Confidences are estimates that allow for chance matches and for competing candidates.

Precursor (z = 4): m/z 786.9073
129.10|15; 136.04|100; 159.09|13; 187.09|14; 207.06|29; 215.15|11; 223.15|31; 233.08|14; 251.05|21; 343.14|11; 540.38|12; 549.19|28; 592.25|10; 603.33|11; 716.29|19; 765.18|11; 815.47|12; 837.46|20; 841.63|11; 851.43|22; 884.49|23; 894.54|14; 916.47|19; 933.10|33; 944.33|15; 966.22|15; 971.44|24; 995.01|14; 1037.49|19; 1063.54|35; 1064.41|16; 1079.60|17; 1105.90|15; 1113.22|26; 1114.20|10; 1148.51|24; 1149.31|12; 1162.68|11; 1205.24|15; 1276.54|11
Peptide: YSVDGTLLAVGSHDNFIYLYTVLENGRK (prob. 0.99)
Modifications: none; Formula: C143H218N36O44; Calculated mass: 3143.5928 Da; Bond coverage: 12 of 27; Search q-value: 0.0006; Species: Mus musculus; Measured neutral mass: 3143.600 Da; Stretches of unproven order: Y1-S2, V3-T6, G11-N15, F16-L19, E24-K28
Peak annotations: 129.10 -> y1-H2O, 136.04 -> imm Y, 223.15 -> a2, 233.08 -> b2-H2O or b4²⁺, 251.05 -> b2, 343.14 -> y3-NH3, 540.38 -> y9²⁺, 603.33 -> y5, 716.29 -> y6, 765.18 -> b15²⁺, 815.47 -> y7, 841.63 -> y22³⁺, 916.47 -> y8, 1063.54 -> y18²⁺, 1079.60 -> y9, 1105.90 -> b20-H2O²⁺, 1113.22 -> y19²⁺, 1148.51 -> y20²⁺, 1205.24 -> y21²⁺

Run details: The enzyme used for digestion was trypsin. Instrument: Orbitrap Fusion, HCD. Fragments were measured at unit resolution, so match them within 0.5 m/z.